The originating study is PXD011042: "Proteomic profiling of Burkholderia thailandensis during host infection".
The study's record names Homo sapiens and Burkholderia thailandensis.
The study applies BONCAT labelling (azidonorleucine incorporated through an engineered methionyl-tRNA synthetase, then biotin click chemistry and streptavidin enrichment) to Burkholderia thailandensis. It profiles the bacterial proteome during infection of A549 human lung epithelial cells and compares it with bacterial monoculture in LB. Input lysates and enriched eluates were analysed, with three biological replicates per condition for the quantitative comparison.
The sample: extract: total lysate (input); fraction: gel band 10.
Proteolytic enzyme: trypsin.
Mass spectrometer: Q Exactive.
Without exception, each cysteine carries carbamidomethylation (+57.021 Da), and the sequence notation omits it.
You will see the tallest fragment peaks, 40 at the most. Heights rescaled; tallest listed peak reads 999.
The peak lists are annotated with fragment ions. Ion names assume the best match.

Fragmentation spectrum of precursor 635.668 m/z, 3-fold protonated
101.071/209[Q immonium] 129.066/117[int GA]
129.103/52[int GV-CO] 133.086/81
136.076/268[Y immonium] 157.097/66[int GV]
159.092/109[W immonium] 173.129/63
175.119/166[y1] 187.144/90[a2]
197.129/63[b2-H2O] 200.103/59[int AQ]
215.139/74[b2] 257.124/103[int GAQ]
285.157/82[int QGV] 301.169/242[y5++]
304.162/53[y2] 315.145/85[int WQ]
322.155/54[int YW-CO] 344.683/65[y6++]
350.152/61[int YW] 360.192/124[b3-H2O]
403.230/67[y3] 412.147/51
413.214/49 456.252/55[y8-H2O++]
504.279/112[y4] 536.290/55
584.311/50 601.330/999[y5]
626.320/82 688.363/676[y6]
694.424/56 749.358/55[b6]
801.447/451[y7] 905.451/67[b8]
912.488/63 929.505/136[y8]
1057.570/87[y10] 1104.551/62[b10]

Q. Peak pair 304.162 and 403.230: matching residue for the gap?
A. Gap: 99.068 | Match: valine (V) | Residue mass: 99.068

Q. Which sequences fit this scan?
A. LTYWQGVGAQLSPTVER, 0.99

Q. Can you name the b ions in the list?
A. b2, b6, b8 and b10.

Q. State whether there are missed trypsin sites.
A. There are none.